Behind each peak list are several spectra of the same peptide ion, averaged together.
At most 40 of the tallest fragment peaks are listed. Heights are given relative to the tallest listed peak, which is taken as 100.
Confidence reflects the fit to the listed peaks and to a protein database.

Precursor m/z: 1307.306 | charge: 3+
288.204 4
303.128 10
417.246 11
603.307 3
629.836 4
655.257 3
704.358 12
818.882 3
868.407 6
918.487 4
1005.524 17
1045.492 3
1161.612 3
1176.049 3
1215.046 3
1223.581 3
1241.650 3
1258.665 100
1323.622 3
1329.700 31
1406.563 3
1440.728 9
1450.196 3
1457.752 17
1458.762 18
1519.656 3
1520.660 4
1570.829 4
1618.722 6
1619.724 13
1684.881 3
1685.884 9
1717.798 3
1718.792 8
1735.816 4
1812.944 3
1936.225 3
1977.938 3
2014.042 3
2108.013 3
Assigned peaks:
- y2, 288.204
- y3, 417.246
- y5, 603.307
- y12++, 629.836
- b6-NH3, 655.257
- y6, 704.358
- b8, 868.407
- y8, 918.487
- y9, 1005.524
- b20-NH3++, 1045.492
- y11, 1161.612
- b23-NH3++, 1223.581
- y12-NH3, 1241.650
- y12, 1258.665
- y13, 1329.700
- b13-NH3, 1406.563
- y14-NH3, 1440.728
- y14, 1457.752
- y14 iso1, 1458.762
- b14-NH3, 1519.656
- b14-NH3 iso1, 1520.660
- y15, 1570.829
- b15-NH3, 1618.722
- b15-NH3 iso1, 1619.724
- y16, 1685.884
- b16-NH3, 1717.798
- b19, 1977.938
Peptide matches: {"QEPTDTPVSHDDTIVVTAAEQN[Deamidated]LQAPGVSTITADEIR": 0.85, "something unlisted": 0.15}
Intensity explained: 85% | Cleavages seen: 14 of 36 | From protein: Ferrienterobactin receptor (fepA, P05825) | Location: 23-59 | Species: Escherichia coli | Stretches of unproven order: Q1-V8, S9-A19, E20-Q21, G27-V28, T30-I31, A33-D34, I36-R37

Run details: The biological material was derived from Escherichia coli. Fragmented using HCD.